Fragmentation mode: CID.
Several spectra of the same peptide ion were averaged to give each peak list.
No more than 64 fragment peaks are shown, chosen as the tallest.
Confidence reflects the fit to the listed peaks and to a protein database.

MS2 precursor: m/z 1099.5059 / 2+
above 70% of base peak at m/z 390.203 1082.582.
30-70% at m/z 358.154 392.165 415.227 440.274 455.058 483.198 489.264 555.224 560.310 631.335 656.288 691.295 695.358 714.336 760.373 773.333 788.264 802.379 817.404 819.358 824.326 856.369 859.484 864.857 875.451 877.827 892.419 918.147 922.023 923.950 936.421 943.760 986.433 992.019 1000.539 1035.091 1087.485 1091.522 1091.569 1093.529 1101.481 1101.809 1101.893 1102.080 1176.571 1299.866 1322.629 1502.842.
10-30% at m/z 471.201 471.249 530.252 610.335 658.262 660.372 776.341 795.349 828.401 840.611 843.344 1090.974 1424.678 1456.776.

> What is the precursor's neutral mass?
That works out to 2196.997 Da: (m/z − 1.00728) × 2.

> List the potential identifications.
* ELFVAAEGMYTGQFVYC(+57.02)GR (prob. 99%)

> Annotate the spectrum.
b3+ = 390.20, y3+ = 392.17, b4-H2O+ = 471.25, b4+ = 489.26, y4+ = 555.22, b5+ = 560.31, b6+ = 631.34, y11++ = 691.30, b7+ = 760.37, b8+ = 817.40, y8+ = 986.43, y9+ = 1087.49, p-NH3++ = 1090.97

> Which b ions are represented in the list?
b3, b4, b5, b6, b7 and b8.